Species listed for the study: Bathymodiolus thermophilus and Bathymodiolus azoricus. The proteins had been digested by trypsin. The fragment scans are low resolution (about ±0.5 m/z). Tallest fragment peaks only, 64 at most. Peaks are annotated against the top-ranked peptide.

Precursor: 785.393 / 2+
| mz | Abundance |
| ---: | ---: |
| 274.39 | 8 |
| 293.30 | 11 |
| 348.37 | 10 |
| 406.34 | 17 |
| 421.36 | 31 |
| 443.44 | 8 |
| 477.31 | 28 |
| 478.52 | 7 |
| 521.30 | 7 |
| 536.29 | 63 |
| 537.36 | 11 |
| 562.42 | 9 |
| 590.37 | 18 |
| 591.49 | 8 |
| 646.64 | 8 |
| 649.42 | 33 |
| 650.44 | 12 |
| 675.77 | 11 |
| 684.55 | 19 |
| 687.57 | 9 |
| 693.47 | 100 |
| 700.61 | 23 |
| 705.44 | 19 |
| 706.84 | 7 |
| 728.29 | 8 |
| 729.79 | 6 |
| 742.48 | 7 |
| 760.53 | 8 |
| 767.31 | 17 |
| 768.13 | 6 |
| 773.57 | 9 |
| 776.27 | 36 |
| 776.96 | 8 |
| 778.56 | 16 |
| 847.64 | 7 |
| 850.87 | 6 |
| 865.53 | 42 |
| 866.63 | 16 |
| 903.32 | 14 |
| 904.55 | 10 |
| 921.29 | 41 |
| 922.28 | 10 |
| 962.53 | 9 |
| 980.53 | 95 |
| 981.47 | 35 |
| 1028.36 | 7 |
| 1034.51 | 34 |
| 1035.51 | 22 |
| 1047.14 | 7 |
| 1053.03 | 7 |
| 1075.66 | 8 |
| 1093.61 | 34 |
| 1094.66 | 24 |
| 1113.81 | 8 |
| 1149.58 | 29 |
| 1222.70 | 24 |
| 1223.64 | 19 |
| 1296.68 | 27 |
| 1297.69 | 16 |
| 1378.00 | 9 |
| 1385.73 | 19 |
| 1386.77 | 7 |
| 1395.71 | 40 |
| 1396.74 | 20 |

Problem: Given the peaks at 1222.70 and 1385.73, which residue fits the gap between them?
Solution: Spacing 163.03 -> tyrosine (Y), residue mass 163.06.

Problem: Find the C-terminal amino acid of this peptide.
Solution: Arginine (R).

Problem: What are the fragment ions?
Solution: y2 at 274.39; y3 at 421.36; y4 at 536.29; y5 at 649.42; y6 at 778.56; y7 at 865.53; y8 at 980.53; y9 at 1093.61; y10 at 1222.70; y11 at 1385.73; y11²⁺ at 693.47; b3 at 348.37; b4 at 477.31; b5 at 590.37; b6 at 705.44; b9 at 1034.51; b10 at 1149.58; b11 at 1296.68; b12 at 1395.71; y6-H2O at 760.53; y8-H2O at 962.53; y9-H2O at 1075.66; y11-H2O²⁺ at 684.55; a5 at 562.42; parent-H2O²⁺ at 776.27; y4 iso1 at 537.36; b5 iso1 at 591.49; y5 iso1 at 650.44; y7 iso1 at 866.63; y8 iso1 at 981.47; b9 iso1 at 1035.51; y9 iso1 at 1094.66; y10 iso1 at 1223.64; b11 iso1 at 1297.69; y11 iso1 at 1386.77; b12 iso1 at 1396.74

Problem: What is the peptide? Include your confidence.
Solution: AIYELDSELDFVR
Conf.: near certain, 99%

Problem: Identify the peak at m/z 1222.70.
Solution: You are looking at y10 at m/z 1222.70, which corresponds to the last 10 residues (ELDSELDFVR), charge 1+.

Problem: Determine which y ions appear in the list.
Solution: y2, y3, y4, y5, y6, y7, y8, y9, y10 and y11.

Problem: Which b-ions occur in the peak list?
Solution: b3, b4, b5, b6, b9, b10, b11 and b12.

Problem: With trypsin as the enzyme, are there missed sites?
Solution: No missed sites.